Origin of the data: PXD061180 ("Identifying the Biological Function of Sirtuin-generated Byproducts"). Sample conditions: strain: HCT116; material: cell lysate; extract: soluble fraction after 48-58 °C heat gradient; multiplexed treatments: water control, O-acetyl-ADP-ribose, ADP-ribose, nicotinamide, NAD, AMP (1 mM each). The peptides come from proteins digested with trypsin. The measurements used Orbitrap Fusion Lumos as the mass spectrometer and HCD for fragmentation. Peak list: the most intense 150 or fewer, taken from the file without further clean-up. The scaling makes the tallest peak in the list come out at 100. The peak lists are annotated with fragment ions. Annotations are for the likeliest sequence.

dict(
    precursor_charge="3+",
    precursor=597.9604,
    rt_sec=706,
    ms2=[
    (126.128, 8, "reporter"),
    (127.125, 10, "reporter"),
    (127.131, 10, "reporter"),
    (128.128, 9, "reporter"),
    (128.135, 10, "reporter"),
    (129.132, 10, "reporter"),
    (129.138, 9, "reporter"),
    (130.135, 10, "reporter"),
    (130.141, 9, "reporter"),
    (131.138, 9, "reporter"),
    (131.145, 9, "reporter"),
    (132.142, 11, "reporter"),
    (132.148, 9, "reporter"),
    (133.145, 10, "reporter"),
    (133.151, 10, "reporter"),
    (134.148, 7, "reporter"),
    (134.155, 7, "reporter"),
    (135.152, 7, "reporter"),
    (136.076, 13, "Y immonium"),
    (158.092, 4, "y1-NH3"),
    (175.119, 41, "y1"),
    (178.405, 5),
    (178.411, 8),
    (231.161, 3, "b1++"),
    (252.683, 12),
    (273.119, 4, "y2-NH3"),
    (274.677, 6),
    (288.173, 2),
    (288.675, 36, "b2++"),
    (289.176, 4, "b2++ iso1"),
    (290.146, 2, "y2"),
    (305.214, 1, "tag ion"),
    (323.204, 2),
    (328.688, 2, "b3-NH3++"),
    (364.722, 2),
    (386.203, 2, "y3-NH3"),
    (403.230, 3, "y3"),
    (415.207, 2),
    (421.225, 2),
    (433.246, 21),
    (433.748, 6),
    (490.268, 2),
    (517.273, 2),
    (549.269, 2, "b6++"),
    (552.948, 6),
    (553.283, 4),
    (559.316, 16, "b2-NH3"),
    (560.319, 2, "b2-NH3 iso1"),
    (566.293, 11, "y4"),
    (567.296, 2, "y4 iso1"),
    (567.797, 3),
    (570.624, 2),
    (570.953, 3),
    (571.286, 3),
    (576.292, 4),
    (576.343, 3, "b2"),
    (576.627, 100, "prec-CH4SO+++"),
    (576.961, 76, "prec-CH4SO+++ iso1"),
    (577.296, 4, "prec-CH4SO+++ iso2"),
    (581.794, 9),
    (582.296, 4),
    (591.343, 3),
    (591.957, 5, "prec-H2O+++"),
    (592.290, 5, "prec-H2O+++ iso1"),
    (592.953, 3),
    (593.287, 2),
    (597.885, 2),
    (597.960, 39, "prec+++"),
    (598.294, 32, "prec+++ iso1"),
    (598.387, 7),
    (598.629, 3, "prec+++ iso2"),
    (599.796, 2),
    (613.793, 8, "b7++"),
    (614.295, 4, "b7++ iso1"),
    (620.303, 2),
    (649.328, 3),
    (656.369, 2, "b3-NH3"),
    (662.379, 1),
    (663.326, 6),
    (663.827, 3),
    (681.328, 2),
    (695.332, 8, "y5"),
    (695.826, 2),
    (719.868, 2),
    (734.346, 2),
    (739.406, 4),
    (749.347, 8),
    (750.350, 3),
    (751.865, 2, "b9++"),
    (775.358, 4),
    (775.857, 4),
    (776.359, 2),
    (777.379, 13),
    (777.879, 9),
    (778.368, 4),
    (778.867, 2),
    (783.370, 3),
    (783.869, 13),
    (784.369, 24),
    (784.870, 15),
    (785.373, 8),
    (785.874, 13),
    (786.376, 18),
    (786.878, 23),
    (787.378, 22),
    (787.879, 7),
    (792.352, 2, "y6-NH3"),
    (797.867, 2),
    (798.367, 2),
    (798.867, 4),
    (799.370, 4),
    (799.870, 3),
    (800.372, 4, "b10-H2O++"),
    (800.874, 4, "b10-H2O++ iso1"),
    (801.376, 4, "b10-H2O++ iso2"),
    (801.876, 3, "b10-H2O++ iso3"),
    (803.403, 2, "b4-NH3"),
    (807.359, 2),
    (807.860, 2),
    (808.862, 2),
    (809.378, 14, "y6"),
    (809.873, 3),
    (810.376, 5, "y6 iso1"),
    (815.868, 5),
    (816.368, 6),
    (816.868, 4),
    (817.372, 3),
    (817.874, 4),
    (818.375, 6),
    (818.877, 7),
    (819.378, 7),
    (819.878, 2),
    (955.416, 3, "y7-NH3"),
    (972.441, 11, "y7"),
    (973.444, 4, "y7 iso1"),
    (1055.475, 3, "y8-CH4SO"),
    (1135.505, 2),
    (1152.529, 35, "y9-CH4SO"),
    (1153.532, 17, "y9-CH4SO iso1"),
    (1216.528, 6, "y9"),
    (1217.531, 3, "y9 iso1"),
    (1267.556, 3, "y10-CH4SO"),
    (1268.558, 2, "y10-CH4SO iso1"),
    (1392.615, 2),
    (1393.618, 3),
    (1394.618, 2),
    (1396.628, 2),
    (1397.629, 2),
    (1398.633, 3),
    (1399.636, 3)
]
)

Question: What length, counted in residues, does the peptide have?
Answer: A total of 11 residues.

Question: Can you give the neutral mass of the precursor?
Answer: 1790.859 Da [(m/z − 1.00728) × 3].

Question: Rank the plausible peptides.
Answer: (+304.21)-RDPM(+15.99)YNEYLDR (high, 99%)

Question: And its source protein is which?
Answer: Golgi to ER traffic protein 4 homolog (GET4, Q7L5D6), residues 268 to 278.